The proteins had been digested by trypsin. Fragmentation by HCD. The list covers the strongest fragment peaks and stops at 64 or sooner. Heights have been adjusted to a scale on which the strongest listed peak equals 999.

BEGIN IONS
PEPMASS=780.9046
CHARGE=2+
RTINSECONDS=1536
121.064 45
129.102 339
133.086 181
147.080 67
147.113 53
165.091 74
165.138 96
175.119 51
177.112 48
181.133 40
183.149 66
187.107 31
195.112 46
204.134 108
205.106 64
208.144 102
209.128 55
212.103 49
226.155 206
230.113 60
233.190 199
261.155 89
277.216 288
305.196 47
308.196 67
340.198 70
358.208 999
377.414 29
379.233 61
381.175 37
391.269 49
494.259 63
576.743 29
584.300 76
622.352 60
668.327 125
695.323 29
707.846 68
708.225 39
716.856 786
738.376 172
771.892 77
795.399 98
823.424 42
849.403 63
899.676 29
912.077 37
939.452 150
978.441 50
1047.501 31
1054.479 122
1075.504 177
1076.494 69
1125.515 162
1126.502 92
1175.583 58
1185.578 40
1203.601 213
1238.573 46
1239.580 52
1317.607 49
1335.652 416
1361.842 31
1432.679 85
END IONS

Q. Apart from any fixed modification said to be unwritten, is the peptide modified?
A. No, none.

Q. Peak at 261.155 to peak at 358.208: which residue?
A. That is a gap of 97.053, so it matches proline (P) (residue mass 97.053).

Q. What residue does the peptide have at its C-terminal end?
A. Lysine [K].

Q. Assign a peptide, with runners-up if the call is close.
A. KPPLADGSGPGPEPGGK, probability 99%

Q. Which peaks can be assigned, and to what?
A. 129.102 is y1-H2O, 147.113 is y1, 187.107 is y2-NH3, 195.112 is PP internal, 204.134 is y2, 208.144 is b2-H2O, 209.128 is b2-NH3, 212.103 is GPG internal, 226.155 is b2, 261.155 is y3, 305.196 is b3-H2O, 308.196 is PPL internal, 340.198 is y4-H2O, 358.208 is y4, 379.233 is PPLA internal, 381.175 is PGPE internal, 494.259 is PPLAD internal, 584.300 is y6, 622.352 is b6, 668.327 is y15++, 707.846 is b16++, 716.856 is y16++, 738.376 is y8, 771.892 is precursor-H2O++, 795.399 is y9, 823.424 is b9, 939.452 is y11, 1054.479 is y12, 1125.515 is y13, 1185.578 is b13-H2O, 1203.601 is b13, 1335.652 is y15

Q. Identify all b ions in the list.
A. b2, b6, b9, b13 and b16.